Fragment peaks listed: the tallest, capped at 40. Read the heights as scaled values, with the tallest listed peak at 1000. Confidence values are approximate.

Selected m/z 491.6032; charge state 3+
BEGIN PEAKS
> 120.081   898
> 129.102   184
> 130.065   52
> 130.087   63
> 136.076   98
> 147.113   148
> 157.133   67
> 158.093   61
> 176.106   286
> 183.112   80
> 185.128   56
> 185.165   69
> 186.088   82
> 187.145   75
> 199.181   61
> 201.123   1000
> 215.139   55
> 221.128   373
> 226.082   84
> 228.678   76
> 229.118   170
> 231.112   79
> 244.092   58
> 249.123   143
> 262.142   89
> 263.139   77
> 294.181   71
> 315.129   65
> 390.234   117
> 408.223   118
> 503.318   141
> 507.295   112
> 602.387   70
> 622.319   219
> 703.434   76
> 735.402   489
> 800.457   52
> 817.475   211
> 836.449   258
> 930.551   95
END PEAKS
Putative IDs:
* DLENALNTVIKDK: 99%
Mods: none | Theoretical neutral mass: 1471.7882 Da | Precursor mass error: -0.3 ppm | Intensity explained: 36% | Bonds covered: 8 of 12 | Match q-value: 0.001 | Observed mass: 1471.788 Da
Matched peaks: 147.11: y(1), 262.14: y(2), 390.23: y(3), 503.32: y(4), 602.39: y(5), 703.43: y(6), 817.48: y(7), 229.12: b(2), 129.10: y(1)-H2O, 130.09: y(1)-NH3, 800.46: y(7)-NH3, 201.12: a(2), 315.13: internal-ENA

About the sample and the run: Protease: trypsin. Instrument: Q Exactive HF; fragmentation: HCD.